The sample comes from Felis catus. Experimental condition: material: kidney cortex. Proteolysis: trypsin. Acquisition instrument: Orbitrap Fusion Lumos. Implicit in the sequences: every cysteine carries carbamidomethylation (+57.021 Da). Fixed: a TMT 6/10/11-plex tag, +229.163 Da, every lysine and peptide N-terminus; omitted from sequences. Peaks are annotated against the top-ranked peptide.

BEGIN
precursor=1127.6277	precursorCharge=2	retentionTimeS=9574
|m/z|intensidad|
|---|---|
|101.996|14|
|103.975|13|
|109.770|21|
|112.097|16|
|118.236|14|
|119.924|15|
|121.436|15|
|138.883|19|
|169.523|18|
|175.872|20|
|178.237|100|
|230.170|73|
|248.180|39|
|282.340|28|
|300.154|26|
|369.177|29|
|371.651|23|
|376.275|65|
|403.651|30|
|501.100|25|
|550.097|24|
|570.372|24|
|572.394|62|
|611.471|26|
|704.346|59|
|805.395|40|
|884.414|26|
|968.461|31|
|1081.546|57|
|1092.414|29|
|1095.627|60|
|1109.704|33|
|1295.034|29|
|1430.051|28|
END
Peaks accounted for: 376.275 [y(1)]; 704.346 [b(4)]; 805.395 [b(5)]; 968.461 [b(6)]; 1081.546 [b(7)]; 572.394 [y(3)-CH4SO]; 1109.704 [y(8)-CH4SO]; 1095.627 [precursor-CH4SO++]; 230.170 [tag ion]
Best match: EMVDTYLPVILDM(ox)IK
P(correct): 0.90
PTMs: oxidation on M13 | Chemical formula: C97[13C]8H174N18[15N]2O29S2 | Calculated monoisotopic mass: 2253.2406 Da | Share of listed intensity explained: 42% | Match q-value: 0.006 | Species: Felis catus | Measured neutral mass: 2253.241 Da | Order taken from the database: E1-D4, P8-I14